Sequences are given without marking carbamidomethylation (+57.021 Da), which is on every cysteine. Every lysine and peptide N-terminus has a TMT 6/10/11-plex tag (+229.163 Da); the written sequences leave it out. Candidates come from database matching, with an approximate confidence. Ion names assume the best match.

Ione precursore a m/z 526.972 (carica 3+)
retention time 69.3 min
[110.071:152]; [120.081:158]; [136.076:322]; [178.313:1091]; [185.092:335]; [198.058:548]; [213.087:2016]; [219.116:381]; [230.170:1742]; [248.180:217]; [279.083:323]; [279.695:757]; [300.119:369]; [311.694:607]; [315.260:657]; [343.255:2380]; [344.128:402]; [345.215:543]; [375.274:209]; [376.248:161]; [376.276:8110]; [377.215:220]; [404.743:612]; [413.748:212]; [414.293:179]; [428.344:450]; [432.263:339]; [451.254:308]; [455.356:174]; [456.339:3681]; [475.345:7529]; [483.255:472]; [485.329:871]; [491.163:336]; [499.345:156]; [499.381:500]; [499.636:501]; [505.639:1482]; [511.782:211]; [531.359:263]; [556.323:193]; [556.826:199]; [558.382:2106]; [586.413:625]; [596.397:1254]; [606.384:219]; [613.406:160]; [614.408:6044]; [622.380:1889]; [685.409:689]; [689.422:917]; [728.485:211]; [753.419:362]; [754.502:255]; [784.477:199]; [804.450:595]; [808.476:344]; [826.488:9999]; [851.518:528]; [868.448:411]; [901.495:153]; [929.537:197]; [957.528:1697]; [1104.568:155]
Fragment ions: 376.276 is y1; 475.345 is y2; 622.380 is y3; 311.694 is y3(2+); 753.419 is y4; 377.215 is y4(2+); 868.448 is y5; 483.255 is y6(2+); 343.255 is b1; 456.339 is b2; 614.408 is b4; 826.488 is b6; 957.528 is b7; 1104.568 is b8; 558.382 is y3-CH4SO; 279.695 is y3-CH4SO(2+); 689.422 is y4-CH4SO; 345.215 is y4-CH4SO(2+); 804.450 is y5-CH4SO; 451.254 is y6-CH4SO(2+); 596.397 is b4-H2O; 808.476 is b6-H2O; 315.260 is a1; 428.344 is a2; 499.381 is a3; 586.413 is a4; 929.537 is a7; 505.639 is prec-CH4SO(3+); 185.092 is internal SP; 213.087 is internal PD; 279.083 is internal MM[Oxidation]; 300.119 is internal SPD; 344.128 is internal PDM; 491.163 is internal PDMM[Oxidation]; 230.170 is intact tag
Match: LIASPDMM[Oxidation]VK (0.99)
Modified residues: oxidation on M8
Elemental formula: C64[13C]8H125N13[15N]2O19S2
Monoisotopic mass: 1577.8927 Da
Order taken from the database: A3-S4

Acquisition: Sample species: Arabidopsis thaliana. Experimental condition: strain: Col-4; material: seedlings; genotype: wild type; medium: half-strength Murashige and Skoog, 1% sucrose, agar; fraction: 5. Digestion: trypsin. MS2 spectra: HCD, acquired on Orbitrap Fusion Lumos.